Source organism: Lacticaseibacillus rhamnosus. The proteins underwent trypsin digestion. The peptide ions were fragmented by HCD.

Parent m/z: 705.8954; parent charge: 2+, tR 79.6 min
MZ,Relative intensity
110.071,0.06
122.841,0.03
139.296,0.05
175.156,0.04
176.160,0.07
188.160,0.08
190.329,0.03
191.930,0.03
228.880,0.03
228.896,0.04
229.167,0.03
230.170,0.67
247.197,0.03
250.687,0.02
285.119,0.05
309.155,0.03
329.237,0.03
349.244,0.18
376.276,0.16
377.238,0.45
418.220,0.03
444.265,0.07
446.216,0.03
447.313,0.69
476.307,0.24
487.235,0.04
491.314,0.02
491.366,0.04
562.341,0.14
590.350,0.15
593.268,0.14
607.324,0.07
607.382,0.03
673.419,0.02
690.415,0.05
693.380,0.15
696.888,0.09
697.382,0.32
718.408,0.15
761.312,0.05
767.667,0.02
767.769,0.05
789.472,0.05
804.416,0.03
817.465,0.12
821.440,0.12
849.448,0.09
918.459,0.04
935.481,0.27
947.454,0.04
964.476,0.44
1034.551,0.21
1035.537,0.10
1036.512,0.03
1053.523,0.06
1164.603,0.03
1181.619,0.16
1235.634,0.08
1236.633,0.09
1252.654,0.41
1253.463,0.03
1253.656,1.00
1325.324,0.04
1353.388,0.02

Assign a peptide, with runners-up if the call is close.
[TMT6plex]-FVNQMDAK[TMT6plex]
Confidence: firm

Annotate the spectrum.
447.313  y2+
230.170  cleaved tag
377.238  b1+
964.476  b6+
697.382  prec-NH3++
935.481  y6+
476.307  b2+
1034.551  y7+
349.244  a1+
376.276  y1+
693.380  y4+
718.408  b4+
590.350  b3+
562.341  y3+
821.440  y5+
696.888  prec-H2O++
849.448  b5+
690.415  a4+
947.454  b6-NH3+
918.459  y6-NH3+
804.416  y5-NH3+

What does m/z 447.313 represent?
Peak m/z 447.313 -> y2+: the last 2 residues (AK), charge 1+.